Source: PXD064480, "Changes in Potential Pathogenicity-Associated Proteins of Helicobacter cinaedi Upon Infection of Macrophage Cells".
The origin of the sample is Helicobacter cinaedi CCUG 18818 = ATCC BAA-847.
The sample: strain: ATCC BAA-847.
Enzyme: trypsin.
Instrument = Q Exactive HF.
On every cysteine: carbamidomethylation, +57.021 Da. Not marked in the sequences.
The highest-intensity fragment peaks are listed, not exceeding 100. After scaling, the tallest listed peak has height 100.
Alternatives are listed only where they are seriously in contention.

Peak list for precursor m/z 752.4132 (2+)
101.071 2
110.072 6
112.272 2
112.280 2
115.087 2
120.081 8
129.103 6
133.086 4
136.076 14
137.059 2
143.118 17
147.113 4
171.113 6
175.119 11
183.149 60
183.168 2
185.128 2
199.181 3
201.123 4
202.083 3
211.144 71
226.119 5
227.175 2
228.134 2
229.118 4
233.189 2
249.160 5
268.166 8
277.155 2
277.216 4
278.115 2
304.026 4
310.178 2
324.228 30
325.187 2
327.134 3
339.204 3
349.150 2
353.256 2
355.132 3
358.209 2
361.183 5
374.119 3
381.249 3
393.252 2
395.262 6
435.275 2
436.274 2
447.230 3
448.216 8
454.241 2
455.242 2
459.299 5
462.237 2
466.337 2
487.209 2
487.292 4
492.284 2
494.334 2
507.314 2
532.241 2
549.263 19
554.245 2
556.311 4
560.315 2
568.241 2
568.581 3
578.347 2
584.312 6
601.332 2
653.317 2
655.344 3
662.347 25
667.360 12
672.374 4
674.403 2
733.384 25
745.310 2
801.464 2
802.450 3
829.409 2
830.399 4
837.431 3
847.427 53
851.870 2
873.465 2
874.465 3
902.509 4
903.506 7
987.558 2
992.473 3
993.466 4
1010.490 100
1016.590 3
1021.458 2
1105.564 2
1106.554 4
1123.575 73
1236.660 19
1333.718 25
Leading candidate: AVPLLYNALTSGER 99%
PTMs: none; Mass error: +1.7 ppm; Backbone bonds with an ion: 11 of 13; Source protein: Secreted protein (hcp, A0AAI8MNA1); Residues: 77-90; Species: Helicobacter cinaedi; Order not fixed by the main ion series: A1-V2, G12-E13
What each peak is:
m/z 1010.49: y9
m/z 1123.58: y10
m/z 211.14: PL internal
m/z 183.15: PL-CO internal
m/z 847.43: y8
m/z 324.23: PLL internal
m/z 662.35: y6
m/z 733.38: y7
m/z 1333.72: y12
m/z 549.26: y5
m/z 1236.66: y11
m/z 143.12: a2
m/z 136.08: Imm-Y
m/z 667.36: y12++
m/z 175.12: y1
m/z 448.22: y4
m/z 268.17: b3
m/z 171.11: b2
m/z 361.18: y3
m/z 249.16: LY-CO internal
m/z 1106.55: y10-NH3
m/z 487.29: PLLY internal
m/z 672.37: PLLYNA internal
m/z 830.40: y8-NH3
m/z 993.47: y9-NH3
m/z 381.25: b4
m/z 199.18: LL-CO internal
m/z 992.47: y9-H2O
m/z 462.24: LYNA internal
m/z 494.33: b5
m/z 532.24: y5-NH3
m/z 601.33: PLLYN internal
m/z 278.12: YN internal
m/z 349.15: YNA internal
m/z 277.16: LY internal
m/z 1105.56: y10-H2O
m/z 829.41: y8-H2O
m/z 227.18: LL internal
m/z 466.34: a5
m/z 185.13: AL internal
m/z 353.26: a4